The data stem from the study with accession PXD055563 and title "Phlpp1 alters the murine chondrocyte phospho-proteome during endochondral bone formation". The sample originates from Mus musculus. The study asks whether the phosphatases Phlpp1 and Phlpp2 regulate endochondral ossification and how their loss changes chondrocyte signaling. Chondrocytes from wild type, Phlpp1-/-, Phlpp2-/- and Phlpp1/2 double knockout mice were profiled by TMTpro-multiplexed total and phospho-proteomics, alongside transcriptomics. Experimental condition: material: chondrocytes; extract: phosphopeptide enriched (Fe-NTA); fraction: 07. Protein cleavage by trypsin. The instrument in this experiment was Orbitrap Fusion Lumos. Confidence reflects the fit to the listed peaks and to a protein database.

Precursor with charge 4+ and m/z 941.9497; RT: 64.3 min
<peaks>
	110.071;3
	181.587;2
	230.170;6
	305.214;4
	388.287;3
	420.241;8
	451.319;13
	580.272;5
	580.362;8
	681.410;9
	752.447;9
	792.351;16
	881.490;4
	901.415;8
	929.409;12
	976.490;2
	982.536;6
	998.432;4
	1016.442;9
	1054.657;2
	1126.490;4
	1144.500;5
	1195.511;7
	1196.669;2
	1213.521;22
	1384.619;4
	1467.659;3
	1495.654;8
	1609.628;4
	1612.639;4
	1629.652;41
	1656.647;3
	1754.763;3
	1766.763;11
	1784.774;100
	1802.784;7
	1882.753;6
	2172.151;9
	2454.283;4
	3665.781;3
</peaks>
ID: [+304.2071]-DC[+57.0215]PDHSQS[+79.9663]PGQPSK[+304.2071]DEDTLTEATEK[+304.2071], probability 99%
PTMs: a TMTpro tag on the N-terminus, carbamidomethylation on C2, phosphorylation on S8, a TMTpro tag on K14 and a TMTpro tag on K25
Intensity explained: 45%
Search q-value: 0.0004
Organism: Mus musculus
Precursor neutral mass: 3763.770 Da
Order not shown by the fragments: P3-D4, P9-Q11, P12-D17, T18-L19
Peak labels: 1213.52 = b8-H3PO4, 792.35 = b4, 451.32 = y1, 929.41 = b5, 681.41 = y3, 752.45 = y4, 1016.44 = b6, 2172.15 = y14, 901.42 = a5, 1495.65 = b11-H3PO4, 580.36 = y2, 420.24 = b1, 982.54 = y6, 580.27 = b2, 1144.50 = b7, 1126.49 = b7-H2O, 2454.28 = y17, 881.49 = y5, 998.43 = b6-H2O, 305.21 = whole tag, 110.07 = H immonium, 976.49 = internal-PSK[+304.2071]DED, 1196.67 = y8